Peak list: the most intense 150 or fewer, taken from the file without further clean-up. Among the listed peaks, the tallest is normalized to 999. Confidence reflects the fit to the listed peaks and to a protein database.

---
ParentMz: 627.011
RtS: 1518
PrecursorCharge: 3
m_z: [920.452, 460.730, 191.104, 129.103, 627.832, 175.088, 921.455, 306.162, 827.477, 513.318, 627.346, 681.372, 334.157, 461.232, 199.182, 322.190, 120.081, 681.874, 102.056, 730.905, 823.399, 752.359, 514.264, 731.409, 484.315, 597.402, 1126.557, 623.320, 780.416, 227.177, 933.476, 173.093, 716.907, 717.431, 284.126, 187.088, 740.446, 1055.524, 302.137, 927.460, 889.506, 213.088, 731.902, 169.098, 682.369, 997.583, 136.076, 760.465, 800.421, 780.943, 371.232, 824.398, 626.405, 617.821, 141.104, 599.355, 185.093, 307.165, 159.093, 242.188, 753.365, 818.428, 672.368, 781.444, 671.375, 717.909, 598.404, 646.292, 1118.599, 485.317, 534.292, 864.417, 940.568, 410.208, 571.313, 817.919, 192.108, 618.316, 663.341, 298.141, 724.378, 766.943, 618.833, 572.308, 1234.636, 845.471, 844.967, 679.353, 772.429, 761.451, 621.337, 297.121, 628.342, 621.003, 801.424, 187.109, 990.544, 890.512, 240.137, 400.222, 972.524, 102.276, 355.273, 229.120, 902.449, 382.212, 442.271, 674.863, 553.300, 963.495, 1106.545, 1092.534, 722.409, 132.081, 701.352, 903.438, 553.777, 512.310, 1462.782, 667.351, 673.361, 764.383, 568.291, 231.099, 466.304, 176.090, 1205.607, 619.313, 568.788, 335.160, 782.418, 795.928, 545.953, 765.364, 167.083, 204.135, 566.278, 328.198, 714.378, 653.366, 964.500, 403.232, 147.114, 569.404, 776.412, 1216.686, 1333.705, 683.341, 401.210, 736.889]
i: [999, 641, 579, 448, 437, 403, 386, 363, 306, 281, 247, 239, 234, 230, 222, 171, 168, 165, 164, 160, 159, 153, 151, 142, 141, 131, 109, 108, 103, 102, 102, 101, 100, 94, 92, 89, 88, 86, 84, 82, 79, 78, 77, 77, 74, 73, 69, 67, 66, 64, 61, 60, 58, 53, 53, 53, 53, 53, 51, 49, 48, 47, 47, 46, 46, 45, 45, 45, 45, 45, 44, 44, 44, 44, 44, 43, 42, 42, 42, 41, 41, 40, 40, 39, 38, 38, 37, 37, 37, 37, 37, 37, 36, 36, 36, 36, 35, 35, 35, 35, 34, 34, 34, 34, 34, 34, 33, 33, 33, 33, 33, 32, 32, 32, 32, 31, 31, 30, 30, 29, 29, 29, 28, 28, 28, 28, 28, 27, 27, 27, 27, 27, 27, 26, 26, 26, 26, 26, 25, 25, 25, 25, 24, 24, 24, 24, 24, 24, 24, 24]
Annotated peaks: 102.06 = immonium E; 136.08 = immonium Y; 173.09 = y2-H2O; 191.10 = y2; 192.11 = y2 iso1; 199.18 = a2; 227.18 = b2; 302.14 = y3-H2O; 355.27 = b3; 371.23 = internal LKE; 401.21 = y4-H2O; 442.27 = internal KDVV; 466.30 = b4-H2O; 484.32 = b4; 485.32 = b4 iso1; 534.29 = internal KEIY; 569.40 = a5; 597.40 = b5; 598.40 = b5 iso1; 621.00 = parent-H2O(3+); 621.34 = parent-H2O(3+) iso1; 672.37 = b11-H2O(2+); 681.37 = b11(2+); 681.87 = b11(2+) iso1; 730.91 = b12(2+); 731.41 = b12(2+) iso1; 760.47 = b6; 817.92 = y14-H2O(2+); 844.97 = b14(2+); 845.47 = b14(2+) iso1; 889.51 = b7; 890.51 = b7 iso1; 990.54 = b8; 1118.60 = b9
Peptide candidates:
1. ILKEIYETQKDVVETA	99%
PTMs: none
Explained intensity: 24%
Protein: NAD-dependent epimerase (C3Y92_03590, A0A4P6HGZ1)
Protein positions: 340-355
Precursor neutral mass: 1878.011 Da
Residues the ladder does not order: K10-D11, V13-E14, T15-A16
Probably mixed in: FWPAEGYQAGK [z=2] - 147.11 = y1; 204.14 = y2; 334.16 = b2; 403.23 = y4; 623.32 = y6; 752.36 = y7; 823.40 = y8; 920.45 = y9

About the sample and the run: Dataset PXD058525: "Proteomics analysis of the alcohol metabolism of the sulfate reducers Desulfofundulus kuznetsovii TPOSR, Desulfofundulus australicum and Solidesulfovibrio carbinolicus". The sample: material: cells; genotype: wild type; treatment: electron donor: ethanol; dose: 20 mM; medium: sulfate basal medium with cobalt and vitamin B12; time: mid-exponential phase. The protease used was trypsin. The mass spectrometer used was Orbitrap Exploris 480, with HCD as the fragmentation method.